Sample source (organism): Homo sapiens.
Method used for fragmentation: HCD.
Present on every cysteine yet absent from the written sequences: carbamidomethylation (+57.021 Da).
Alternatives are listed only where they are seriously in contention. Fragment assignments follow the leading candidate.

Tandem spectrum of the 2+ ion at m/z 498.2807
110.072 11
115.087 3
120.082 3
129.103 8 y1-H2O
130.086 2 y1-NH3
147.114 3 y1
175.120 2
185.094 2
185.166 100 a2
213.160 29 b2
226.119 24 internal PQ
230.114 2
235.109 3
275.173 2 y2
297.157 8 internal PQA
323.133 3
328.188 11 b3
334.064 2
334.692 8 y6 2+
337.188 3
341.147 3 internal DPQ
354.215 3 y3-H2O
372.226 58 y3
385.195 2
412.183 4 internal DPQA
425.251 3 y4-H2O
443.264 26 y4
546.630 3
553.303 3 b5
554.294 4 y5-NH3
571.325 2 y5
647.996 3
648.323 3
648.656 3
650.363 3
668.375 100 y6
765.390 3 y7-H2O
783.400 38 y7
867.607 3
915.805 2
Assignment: LVDPQAPQK (prob. 0.99)
Mods: none; Elemental formula: C44H74N12O14; Calculated mass: 994.5447 Da; Source protein: tRNA (guanine-N(7)-)-methyltransferase non-catalytic subunit WDR4 (WDR4, P57081); Protein positions: 235-243; Observed mass: 994.547 Da; Stretches of unproven order: L1-V2